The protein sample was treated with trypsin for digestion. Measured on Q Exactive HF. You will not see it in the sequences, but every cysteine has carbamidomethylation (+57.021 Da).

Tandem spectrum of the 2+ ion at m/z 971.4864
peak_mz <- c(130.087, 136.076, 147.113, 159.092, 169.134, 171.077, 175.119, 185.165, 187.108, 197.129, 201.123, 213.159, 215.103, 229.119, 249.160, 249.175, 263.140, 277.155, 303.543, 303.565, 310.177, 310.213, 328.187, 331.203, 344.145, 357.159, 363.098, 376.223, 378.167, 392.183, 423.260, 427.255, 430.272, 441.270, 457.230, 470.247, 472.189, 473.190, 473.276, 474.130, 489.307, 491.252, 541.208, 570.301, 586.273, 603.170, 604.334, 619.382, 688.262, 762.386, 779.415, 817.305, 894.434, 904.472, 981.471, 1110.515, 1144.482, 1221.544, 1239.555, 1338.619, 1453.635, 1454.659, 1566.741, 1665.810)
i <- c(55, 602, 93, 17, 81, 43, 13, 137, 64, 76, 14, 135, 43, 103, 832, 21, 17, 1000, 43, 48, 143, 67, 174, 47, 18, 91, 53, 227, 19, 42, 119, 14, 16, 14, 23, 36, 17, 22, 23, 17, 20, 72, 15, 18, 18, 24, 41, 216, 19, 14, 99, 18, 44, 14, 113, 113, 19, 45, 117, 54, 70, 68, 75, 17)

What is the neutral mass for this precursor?
Neutral mass: 1940.958 Da; formula: (m/z − 1.00728) × 2.

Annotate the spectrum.
y1 = 147.113, y2 = 310.177, y3 = 423.260, y5 = 619.382, y6 = 779.415, y7 = 894.434, y8 = 981.471, y9 = 1110.515, y10 = 1239.555, y11 = 1338.619, y13 = 1566.741, y14 = 1665.810, b2 = 277.155, b3 = 376.223, b4 = 489.307, b5 = 604.334, y1-NH3 = 130.087, y6-NH3 = 762.386, y10-H2O = 1221.544, a2 = 249.160, PV-CO internal = 169.134, LV-CO internal = 185.165, DV-CO internal = 187.108, PV internal = 197.129, LD-CO internal = 201.123, LV internal = 213.159, DV internal = 215.103, LD internal = 229.119, PVL internal = 310.213, VLD internal = 328.187, DVE internal = 344.145, CPV internal = 357.159, SDC internal = 363.098, VLDV internal = 427.255, LVLD internal = 441.270, LDVE internal = 457.230, CPVL internal = 470.247, DCPV internal = 472.189, DVEE internal = 473.190, PVLY internal = 473.276, imm(Y) = 136.076

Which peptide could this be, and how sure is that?
YLVLDVEESDCPVLYK (0.99)

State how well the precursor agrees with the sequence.
Calculated m/z 971.4793 implies an error of +7.3 ppm.